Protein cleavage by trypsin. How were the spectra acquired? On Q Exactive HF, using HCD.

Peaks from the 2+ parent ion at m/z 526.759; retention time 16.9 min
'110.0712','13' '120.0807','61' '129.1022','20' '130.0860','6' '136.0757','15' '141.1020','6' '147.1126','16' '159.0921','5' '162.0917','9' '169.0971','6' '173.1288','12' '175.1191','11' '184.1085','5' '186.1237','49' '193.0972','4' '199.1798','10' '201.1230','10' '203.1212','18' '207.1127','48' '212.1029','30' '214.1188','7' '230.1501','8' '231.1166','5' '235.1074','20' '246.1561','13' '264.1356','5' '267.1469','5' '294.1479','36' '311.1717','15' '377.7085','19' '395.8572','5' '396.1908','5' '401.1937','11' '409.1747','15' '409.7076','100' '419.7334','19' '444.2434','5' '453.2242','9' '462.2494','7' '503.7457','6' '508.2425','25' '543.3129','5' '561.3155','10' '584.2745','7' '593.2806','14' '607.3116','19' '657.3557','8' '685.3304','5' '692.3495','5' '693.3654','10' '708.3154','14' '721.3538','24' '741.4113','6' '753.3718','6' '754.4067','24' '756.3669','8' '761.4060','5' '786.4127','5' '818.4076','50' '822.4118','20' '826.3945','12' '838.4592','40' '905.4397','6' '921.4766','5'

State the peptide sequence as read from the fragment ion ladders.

Given a precursor m/z of 526.759 and a charge of 2+, the neutral mass equals 1051.503 Da.

y series (read from the C-terminus; start 19.018, water plus a proton):
y1 147.1126: +128.0948 = K
y2 294.1479: +147.0353 = M(+15.99)
y3 409.1747: +115.0268 = D
y4 508.2425: +99.0678 = V
y5 607.3116: +99.0691 = V
y6 721.3538: +114.0422 = N
y7 818.4076: +97.0538 = P
y8 905.4397: +87.0321 = S
The whole peptide (MH+) lies 147.07 above the last y ion, matching F

Match = FSPNVVDM[Oxidation]K, mass (calc.) = 1051.501 Da.

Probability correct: 99%
Peak annotations: 147.1126 is y1, 294.1479 is y2, 409.1747 is y3, 508.2425 is y4, 607.3116 is y5, 721.3538 is y6, 818.4076 is y7, 409.7076 is y7^2+, 905.4397 is y8, 453.2242 is y8^2+, 235.1074 is b2, 129.1022 is y1-18, 130.0860 is y1-17, 230.1501 is y2-64, 444.2434 is y4-64, 543.3129 is y5-64, 657.3557 is y6-64, 754.4067 is y7-64, 377.7085 is y7-64^2+, 401.1937 is y7-17^2+, 207.1127 is a2, 184.1085 is int. PN-28, 186.1237 is int. NV-28, 212.1029 is int. PN, 214.1188 is int. NV, 311.1717 is int. PNV, 120.0807 is immonium F